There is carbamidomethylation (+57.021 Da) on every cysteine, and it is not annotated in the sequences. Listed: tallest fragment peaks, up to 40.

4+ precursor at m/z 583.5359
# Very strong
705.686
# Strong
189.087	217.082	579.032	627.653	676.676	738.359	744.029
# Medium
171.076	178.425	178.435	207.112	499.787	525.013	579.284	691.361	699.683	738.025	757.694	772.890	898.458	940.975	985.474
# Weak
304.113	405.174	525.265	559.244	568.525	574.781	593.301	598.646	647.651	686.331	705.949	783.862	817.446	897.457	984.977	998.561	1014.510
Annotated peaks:
| m/z | ion |
|---|---|
| 189.087 | a2 |
| 217.082 | b2 |
| 304.113 | b3 |
| 499.787 | y8²⁺ |
| 579.032 | precursor-H2O⁴⁺ |
| 579.284 | precursor-NH3⁴⁺ |
| 598.646 | y14³⁺ |
| 627.653 | y15³⁺ |
| 676.676 | y16³⁺ |
| 705.686 | y17³⁺ |
| 744.029 | y18³⁺ |
| 817.446 | y13²⁺ |
| 897.457 | y14²⁺ |
| 940.975 | y15²⁺ |
| 998.561 | y8 |
| 1014.510 | y16²⁺ |
Interpretation: TDSFSCNVRHEGLKNYYLK
Confidence: 90%
Modifications: only the fixed ones
Calculated monoisotopic mass: 2330.1114 Da
Mass error: +1.3 ppm
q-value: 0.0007
Neutral mass: 2330.114 Da
Order taken from the database: N7-E11, G12-K19

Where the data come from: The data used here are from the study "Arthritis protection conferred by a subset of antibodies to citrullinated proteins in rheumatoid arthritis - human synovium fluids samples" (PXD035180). The sample is from Homo sapiens. Sample details: material: synovial fluid, immunoprecipitated; clinical group: rheumatoid arthritis. Protein cleavage by trypsin. Acquired on Orbitrap Fusion Lumos with HCD.